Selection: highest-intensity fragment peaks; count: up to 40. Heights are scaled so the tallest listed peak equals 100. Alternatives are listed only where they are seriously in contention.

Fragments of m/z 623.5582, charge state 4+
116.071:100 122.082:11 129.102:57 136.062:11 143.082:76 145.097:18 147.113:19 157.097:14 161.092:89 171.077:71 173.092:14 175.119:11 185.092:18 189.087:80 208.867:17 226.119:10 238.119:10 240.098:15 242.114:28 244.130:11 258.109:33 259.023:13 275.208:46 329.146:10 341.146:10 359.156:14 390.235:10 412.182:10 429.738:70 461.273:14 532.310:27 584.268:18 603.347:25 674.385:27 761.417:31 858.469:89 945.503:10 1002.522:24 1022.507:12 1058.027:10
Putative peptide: STSTASSGRPLENNSGSPSAAAADKK
Estimated probability: 99%
Matched intensity: 80%
Cleavages seen: 14 of 25
Measured neutral mass: 2490.204 Da
Order not shown by the fragments: S1-T2, S3-T4, S6-S15
Identified fragments: 129.102 [y1-H2O]; 143.082 [internal AA]; 145.097 [internal TA-CO]; 147.113 [y1]; 157.097 [internal SP-CO]; 161.092 [a2]; 171.077 [b2-H2O]; 173.092 [internal TA]; 185.092 [internal SP]; 189.087 [b2]; 242.114 [internal GSP]; 244.130 [internal DK]; 258.109 [b3-H2O]; 275.208 [y2]; 329.146 [internal SGSP]; 359.156 [b4-H2O]; 390.235 [y3]; 429.738 [y9++]; 461.273 [y4]; 532.310 [y5]; 603.347 [y6]; 674.385 [y7]; 761.417 [y8]; 858.469 [y9]; 945.503 [y10]; 1002.522 [y11]; 1022.507 [y21++]; 1058.027 [y22++]

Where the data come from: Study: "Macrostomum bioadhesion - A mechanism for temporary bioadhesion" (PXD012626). Sample species: Macrostomum lignano. The study identifies the proteins behind temporary adhesion in the flatworm Macrostomum lignano. Adhesive footprints from intact and tail-amputated worms, deglycosylated tail tissue, and lectin PNA pull-downs with blocked-lectin controls were analysed by LC-MS/MS after digestion with different proteases. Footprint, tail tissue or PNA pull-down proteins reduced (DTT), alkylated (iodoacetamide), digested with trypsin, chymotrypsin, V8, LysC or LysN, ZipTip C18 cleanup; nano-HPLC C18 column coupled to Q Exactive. Conditions of this sample: strain: DV1. The protease here was trypsin. MS/MS on Q Exactive, fragmentation by HCD.